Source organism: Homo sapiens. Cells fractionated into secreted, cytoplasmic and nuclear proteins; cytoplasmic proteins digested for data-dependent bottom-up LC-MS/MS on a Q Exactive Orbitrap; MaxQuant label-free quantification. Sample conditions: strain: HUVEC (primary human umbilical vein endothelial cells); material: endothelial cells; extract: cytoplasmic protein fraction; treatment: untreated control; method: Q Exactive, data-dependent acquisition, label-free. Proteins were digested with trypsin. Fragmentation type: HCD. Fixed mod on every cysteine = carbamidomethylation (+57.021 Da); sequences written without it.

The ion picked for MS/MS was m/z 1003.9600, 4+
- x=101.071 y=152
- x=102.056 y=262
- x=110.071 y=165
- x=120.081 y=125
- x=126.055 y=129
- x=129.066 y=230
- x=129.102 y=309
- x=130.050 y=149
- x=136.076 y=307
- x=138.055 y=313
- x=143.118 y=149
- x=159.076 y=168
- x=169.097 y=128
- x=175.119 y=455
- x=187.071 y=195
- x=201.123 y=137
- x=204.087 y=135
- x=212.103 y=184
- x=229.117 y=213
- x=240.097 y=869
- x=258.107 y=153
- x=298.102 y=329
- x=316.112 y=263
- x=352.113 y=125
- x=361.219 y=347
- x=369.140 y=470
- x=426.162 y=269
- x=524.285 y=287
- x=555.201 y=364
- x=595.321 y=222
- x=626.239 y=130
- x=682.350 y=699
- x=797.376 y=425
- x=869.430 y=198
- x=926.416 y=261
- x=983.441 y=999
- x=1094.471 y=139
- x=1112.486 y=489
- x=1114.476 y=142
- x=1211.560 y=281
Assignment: QQEGEASSQDMTAQVTSPSGK(ac)VEAAEIVEGEDSAYSVR
Posterior probability: 80%
Next best: (ac)-QQEGEASSQDMTAQVTSPSGKVEAAEIVEGEDSAYSVR 10%
Protein match: Filamin-C (FLNC, Q14315)
Location: 2240-2277
Taxon: Homo sapiens
Precursor neutral mass: 4011.811 Da
Fragment annotation (best match):
- y9, 983.44
- b2-NH3, 240.10
- y6, 682.35
- y10, 1112.49
- b3-NH3, 369.14
- y1, 175.12
- y7, 797.38
- b5-NH3, 555.20
- y3, 361.22
- int. EGE-H2O, 298.10
- immonium Y, 136.08
- y4, 524.29
- y11, 1211.56
- b4-NH3, 426.16
- int. EGE, 316.11
- immonium E, 102.06
- y8, 926.42
- y5, 595.32
- int. VE, 229.12
- int. EG, 187.07
- int. AS, 159.08
- int. QE, 258.11
- a1, 101.07
- immonium K(ac), 143.12
- y10-H2O, 1094.47
- int. VT, 201.12
- b6-NH3, 626.24